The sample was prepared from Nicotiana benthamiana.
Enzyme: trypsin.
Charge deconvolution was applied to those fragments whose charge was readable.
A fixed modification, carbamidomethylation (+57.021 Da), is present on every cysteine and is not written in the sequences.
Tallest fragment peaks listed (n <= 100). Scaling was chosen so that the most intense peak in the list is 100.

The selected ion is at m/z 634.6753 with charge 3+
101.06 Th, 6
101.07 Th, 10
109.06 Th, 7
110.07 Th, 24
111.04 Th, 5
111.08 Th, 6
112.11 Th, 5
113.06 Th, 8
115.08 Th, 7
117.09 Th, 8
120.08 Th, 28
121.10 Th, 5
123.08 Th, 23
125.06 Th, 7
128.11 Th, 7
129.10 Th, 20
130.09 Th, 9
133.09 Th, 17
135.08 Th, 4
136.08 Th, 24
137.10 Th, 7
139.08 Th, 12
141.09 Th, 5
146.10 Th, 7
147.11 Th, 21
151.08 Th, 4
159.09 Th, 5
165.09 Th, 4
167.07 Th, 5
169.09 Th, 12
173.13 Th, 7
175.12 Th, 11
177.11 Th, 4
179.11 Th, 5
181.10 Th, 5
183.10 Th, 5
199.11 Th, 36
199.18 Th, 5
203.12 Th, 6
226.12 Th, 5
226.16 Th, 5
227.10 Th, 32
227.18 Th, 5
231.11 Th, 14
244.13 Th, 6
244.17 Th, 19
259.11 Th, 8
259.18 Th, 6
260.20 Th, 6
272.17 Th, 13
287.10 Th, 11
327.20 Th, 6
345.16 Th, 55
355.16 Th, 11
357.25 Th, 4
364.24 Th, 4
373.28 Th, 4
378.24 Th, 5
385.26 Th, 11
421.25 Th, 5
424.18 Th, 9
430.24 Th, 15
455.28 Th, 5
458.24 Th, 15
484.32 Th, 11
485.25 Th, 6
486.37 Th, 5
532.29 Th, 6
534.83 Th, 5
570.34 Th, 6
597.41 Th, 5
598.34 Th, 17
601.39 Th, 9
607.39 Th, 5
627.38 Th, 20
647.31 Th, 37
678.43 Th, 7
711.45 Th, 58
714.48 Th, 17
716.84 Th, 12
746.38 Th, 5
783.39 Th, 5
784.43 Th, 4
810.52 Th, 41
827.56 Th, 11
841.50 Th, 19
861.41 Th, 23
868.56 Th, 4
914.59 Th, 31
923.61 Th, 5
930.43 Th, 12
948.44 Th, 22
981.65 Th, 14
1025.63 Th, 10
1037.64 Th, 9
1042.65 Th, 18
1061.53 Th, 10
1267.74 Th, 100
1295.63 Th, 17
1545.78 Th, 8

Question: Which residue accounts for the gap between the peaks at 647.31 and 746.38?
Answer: For a gap of 99.07, the match is valine (V), with residue mass 99.07.

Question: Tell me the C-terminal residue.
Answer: Lysine [K].

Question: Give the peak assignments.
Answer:
110.07: imm(H)
120.08: imm(F)
129.10: y1-H2O
130.09: y1-NH3
136.08: imm(Y)
147.11: y1
226.16: y2-H2O
244.17: y2
357.25: y3
364.24: internal HLL
421.25: y7++
485.25: internal IYAH
532.29: b4
607.39: y5
647.31: b5
678.43: y6
716.84: b12++
746.38: b6
841.50: y7
861.41: b7
930.43: b8-H2O
948.44: b8
1061.53: b9
1295.63: b11
1545.78: b13

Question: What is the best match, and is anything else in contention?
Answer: RDFIDVDSIYAHLLPK (confidence 0.99)

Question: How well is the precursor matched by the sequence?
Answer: Error -0.3 ppm vs. calculated m/z 634.6755.